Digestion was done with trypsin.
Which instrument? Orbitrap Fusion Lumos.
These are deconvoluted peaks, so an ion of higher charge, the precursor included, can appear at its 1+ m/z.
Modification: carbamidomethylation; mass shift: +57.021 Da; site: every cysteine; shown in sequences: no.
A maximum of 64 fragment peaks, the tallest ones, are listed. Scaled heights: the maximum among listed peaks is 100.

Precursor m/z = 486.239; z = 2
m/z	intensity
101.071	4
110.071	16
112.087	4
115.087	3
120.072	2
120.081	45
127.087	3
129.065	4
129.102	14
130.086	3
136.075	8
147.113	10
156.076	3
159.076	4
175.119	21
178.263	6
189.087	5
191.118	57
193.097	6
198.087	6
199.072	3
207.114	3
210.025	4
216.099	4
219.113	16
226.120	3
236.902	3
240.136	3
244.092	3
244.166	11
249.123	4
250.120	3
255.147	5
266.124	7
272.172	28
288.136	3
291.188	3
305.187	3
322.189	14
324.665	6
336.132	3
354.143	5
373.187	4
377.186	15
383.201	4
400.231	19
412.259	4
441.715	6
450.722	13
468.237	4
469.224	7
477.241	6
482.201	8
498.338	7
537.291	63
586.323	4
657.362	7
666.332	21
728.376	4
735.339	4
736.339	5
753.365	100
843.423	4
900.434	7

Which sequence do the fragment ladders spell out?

A precursor at m/z 486.239 with charge 2+ means a neutral mass of 970.463 Da.

y series from the C-terminal end, starting value H2O + H+ (19.018):
y1 175.119: +156.101 = R
y2 272.172: +97.053 = P
y3 400.231: +128.059 = Q
y4 537.291: +137.060 = H
y5 666.332: +129.041 = E
y6 753.365: +87.033 = S
y7 900.434: +147.069 = F
Final y -> MH+: 71.04 = A

Assigned peptide AFSEHQPR, theoretical mass 970.462 Da.

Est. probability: 99%
Fragment ions:
101.07  Imm-Q
110.07  Imm-H
112.09  Imm-R-NH3
120.08  Imm-F
175.12  y1
191.12  a2
219.11  b2
226.12  QP internal
255.15  y2-NH3
266.12  HQ internal
272.17  y2
288.14  b3-H2O
324.67  y5-H2O^2+
336.13  SEH-H2O internal
354.14  SEH internal
377.19  y6^2+
383.20  y3-NH3
400.23  y3
441.72  y7-H2O^2+
450.72  y7^2+
482.20  SEHQ internal
537.29  y4
666.33  y5
736.34  y6-NH3
753.37  y6
900.43  y7